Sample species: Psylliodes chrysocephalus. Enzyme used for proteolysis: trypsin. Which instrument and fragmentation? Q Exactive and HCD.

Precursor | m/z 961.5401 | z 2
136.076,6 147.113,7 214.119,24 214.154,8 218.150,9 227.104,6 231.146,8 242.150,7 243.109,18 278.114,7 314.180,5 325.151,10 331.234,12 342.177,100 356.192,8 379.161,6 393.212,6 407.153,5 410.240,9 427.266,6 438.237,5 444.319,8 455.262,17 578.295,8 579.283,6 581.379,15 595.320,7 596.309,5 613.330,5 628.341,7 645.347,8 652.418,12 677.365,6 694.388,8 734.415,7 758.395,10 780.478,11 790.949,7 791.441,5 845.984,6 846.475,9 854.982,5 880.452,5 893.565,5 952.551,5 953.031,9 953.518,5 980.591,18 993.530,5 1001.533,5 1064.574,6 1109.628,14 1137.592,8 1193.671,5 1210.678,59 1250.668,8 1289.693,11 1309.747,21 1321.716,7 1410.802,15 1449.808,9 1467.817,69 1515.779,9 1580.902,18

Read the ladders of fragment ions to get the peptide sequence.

The precursor is at m/z 961.5401, its charge is 2+, and its neutral mass is 1921.066 Da.

y series, reading in from the C-terminus, initial value water plus a proton (19.018):
y1 147.113: +128.095 = K
y2 218.150: +71.037 = A
y3 331.234: +113.084 = L/I
y4 444.319: +113.085 = L/I
y5 581.379: +137.060 = H
y6 652.418: +71.039 = A
y7 780.478: +128.060 = Q
y8 893.565: +113.087 = L/I
y9 980.591: +87.026 = S
y10 1109.628: +129.037 = E
y11 1210.678: +101.050 = T
y12 1309.747: +99.069 = V
y13 1410.802: +101.055 = T
y14 1467.817: +57.015 = G
y15 1580.902: +113.085 = L/I
Last y ion to whole peptide (MH+): 341.17 = a stretch that the mass alone does not identify

For the b series, read from the N-terminus and start from a proton (1.007):
b2 214.119: +213.112 = a gap that could be G + R, or N + V
b3 342.177: +128.058 = Q
b4 455.262: +113.085 = L/I
b6 613.330: +158.068 = a gap that could be A + S, or G + T

What the steps support is [gap 213.112]QLGTVTESLQAHLLAK; they leave the rest open. Leu and Ile weigh the same, so both are written L.

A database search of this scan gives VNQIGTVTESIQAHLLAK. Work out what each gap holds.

213.112 = VN (calculated 213.111)
Peptide mass: 1921.063 Da (calculated).

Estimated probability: 99%
Marked peaks: {"y1": 147.113, "b2": 214.119, "internal QI-CO": 214.154, "y2": 218.150, "internal QI": 242.150, "internal NQ": 243.109, "a3": 314.180, "b3-NH3": 325.151, "y3": 331.234, "b3": 342.177, "internal NQI": 356.192, "a4": 427.266, "b4-NH3": 438.237, "y4": 444.319, "b4": 455.262, "y5": 581.379, "b6-H2O": 595.320, "b6-NH3": 596.309, "b6": 613.330, "y6": 652.418, "b7-H2O": 694.388, "y14++": 734.415, "y7": 780.478, "y15++": 790.949, "y16-H2O++": 845.984, "y16-NH3++": 846.475, "y16++": 854.982, "y8": 893.565, "p-NH3++": 953.031, "y9": 980.591, "y10": 1109.628, "y11": 1210.678, "y12": 1309.747, "y13": 1410.802, "y14-H2O": 1449.808, "y14": 1467.817, "y15": 1580.902}